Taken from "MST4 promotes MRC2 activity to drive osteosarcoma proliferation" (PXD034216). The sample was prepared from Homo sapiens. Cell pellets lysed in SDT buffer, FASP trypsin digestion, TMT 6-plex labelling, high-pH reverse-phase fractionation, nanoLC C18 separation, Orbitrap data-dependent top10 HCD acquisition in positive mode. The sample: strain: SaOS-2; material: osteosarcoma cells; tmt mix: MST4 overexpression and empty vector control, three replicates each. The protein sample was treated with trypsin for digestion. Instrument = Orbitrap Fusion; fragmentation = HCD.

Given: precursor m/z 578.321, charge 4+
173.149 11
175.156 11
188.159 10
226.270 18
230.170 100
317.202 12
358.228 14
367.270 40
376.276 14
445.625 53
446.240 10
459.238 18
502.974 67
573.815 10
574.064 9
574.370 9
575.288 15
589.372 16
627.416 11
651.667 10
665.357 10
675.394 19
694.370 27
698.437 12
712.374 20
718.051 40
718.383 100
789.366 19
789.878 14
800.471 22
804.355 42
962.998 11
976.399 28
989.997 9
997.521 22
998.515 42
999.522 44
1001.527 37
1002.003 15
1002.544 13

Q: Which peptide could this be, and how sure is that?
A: (+229.16)-SEEGGDGDEK(+229.16)DK(+229.16)K(+229.16), almost certain, 99%

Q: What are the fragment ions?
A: 230.170 -> intact tag | 502.974 -> y7^3 | 445.625 -> y5^3 | 804.355 -> b6 | 367.270 -> y2^2 | 976.399 -> b8 | 997.521 -> y12^2 | 789.366 -> b11^2 | 575.288 -> b3 | 376.276 -> y1 | 317.202 -> b1 | 446.240 -> b2 | 665.357 -> y12^3 | 573.815 -> parent-H2O^4 | 574.064 -> parent-NH3^4